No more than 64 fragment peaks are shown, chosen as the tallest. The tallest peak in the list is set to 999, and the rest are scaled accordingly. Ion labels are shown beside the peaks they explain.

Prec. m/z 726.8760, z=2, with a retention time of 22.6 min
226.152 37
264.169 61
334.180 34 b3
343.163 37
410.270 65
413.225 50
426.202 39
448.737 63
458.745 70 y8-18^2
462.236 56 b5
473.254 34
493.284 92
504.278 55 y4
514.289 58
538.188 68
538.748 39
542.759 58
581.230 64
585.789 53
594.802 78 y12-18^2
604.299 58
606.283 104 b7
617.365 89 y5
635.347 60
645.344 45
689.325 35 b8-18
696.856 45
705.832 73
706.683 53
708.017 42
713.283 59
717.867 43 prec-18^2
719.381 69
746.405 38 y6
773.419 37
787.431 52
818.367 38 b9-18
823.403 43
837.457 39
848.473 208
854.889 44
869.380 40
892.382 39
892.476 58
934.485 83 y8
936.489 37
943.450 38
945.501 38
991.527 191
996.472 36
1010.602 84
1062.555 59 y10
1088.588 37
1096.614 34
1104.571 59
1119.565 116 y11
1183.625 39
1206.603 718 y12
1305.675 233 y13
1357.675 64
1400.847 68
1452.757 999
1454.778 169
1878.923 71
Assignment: FVSGAGSTEIELSR
Probability: 99%
Modified residues: none; Formula: C62H101N17O23; Matched intensity: 32%; Cleavages seen: 10 of 13; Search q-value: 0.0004; Observed mass: 1451.737 Da

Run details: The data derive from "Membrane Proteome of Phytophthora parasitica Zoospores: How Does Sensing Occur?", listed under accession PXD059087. The sample is from Phytophthora nicotianae. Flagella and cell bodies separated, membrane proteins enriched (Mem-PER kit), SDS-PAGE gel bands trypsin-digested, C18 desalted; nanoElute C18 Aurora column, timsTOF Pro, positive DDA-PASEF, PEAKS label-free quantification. Sample conditions: material: zoospore flagella membrane fraction; time: zoospore stage; medium: V8 liquid medium, then 2% water agar for 7 days, zoospores released in water; extract: membrane-enriched (Mem-PER), SDS-PAGE gel band in-gel tryptic digest. Peptides were produced with trypsin as the protease. Measurements were performed with timsTOF Pro as the instrument.